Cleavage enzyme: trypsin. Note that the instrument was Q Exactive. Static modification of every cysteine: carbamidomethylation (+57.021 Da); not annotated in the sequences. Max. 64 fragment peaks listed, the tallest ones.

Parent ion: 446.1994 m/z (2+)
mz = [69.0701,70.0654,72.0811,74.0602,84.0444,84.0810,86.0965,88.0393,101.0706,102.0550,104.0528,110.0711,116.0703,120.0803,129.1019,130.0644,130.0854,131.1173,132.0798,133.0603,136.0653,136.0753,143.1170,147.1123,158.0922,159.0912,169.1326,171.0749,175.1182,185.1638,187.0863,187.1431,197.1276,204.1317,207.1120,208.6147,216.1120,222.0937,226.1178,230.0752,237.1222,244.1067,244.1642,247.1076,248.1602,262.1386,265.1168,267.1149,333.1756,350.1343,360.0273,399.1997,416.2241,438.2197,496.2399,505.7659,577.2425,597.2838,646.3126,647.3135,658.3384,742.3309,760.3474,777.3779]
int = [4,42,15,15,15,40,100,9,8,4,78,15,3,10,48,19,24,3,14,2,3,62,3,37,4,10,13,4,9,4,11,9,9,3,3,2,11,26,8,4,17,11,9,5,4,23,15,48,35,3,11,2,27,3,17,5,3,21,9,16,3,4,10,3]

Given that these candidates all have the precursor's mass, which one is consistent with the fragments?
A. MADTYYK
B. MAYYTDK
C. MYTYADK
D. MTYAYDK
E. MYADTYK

Answer C: MYTYADK. Matched b and y ions: 2 for A, 3 for B, 6 for C, 4 for D and 3 for E.

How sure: 0.99
Fragment annotation: immonium T 74.0602; immonium K-NH3 84.0810; immonium D 88.0393; immonium M 104.0528; y1-H2O 129.1019; y1-NH3 130.0854; immonium Y 136.0753; y1 147.1123; y2 262.1386; a2 267.1149; y3 333.1756; int YAD 350.1343; y4 496.2399; y5 597.2838; y6-H2O 742.3309; y6 760.3474